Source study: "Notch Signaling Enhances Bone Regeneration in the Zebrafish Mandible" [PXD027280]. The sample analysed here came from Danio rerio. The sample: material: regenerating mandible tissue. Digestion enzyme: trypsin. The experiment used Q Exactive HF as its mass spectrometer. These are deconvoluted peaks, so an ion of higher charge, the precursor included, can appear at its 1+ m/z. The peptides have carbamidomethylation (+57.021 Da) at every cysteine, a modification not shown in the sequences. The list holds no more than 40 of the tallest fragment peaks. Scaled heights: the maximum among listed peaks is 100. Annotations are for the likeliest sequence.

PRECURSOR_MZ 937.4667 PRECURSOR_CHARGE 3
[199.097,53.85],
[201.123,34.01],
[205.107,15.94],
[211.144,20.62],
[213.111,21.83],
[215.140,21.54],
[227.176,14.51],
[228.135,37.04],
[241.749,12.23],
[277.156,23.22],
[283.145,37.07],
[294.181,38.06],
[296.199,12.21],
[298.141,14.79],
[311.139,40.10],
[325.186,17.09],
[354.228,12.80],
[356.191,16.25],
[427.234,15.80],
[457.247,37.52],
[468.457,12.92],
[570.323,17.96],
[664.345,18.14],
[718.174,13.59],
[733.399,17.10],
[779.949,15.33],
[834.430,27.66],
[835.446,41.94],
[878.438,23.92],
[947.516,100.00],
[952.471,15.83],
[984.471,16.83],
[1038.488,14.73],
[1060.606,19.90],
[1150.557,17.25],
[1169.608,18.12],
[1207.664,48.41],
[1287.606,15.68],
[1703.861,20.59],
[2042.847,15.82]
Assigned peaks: 294.181: y2, 457.247: y3, 570.323: y4, 733.399: y5, 834.430: y6, 947.516: y7, 1060.606: y8, 228.135: b2, 356.191: b3, 427.234: b4, 277.156: y2-NH3
Shortlist:
#1 INQAVDDLEEDTFM[Oxidation]LLLTYIYFK - 90%
PTMs: oxidation on M14
Molecular formula: C130H196N26O41S
Monoisotopic mass: 2809.3772 Da
Precursor error: +0.4 ppm
Matched intensity: 35%
Measured neutral mass: 2809.378 Da
Residues whose order the peaks leave open: I1-N2, V5-L15, F22-K23